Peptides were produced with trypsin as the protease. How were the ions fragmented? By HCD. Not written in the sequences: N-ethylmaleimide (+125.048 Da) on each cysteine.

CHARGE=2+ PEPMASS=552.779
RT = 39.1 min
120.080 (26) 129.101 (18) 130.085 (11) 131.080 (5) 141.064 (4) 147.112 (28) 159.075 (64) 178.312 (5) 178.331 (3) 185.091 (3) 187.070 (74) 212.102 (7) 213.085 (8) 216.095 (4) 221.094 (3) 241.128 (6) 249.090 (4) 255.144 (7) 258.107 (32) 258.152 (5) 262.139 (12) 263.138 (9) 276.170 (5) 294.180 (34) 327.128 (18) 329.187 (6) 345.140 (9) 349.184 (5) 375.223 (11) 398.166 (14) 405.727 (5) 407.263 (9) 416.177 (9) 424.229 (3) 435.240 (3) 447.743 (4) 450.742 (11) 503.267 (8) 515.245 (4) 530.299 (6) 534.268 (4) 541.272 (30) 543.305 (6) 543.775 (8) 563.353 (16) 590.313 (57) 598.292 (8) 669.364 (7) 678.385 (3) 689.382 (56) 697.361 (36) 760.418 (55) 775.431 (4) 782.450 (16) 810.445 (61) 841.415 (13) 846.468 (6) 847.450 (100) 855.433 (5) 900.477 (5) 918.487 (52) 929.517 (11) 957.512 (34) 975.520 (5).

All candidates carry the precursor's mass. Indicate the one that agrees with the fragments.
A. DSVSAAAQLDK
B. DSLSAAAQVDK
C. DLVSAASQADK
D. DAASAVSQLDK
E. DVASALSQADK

The answer is DAASAVSQLDK, option D. Compare the matched b and y ions: 3 for A, 2 for B, 2 for C, 14 for D and 2 for E.

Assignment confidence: 99%
Fragment ions: y1 +K 147.112; y2 +D 262.139; y3 +L 375.223; y5 +SQ 590.313; y6 +V 689.382; y7 +A 760.418; y8 +S 847.450; y8 2+ 424.229; y9 +A 918.487; b2 +DA 187.070; b3 +A 258.107; b4 +S 345.140; b5 +A 416.177; b6 +V 515.245; y1-H2O 129.101; y1-NH3 130.085; y9-H2O 900.477; y9-H2O 2+ 450.742; b4-H2O 327.128; b5-H2O 398.166; a2 159.075; precursor-H2O 2+ 543.775; internal SQ 216.095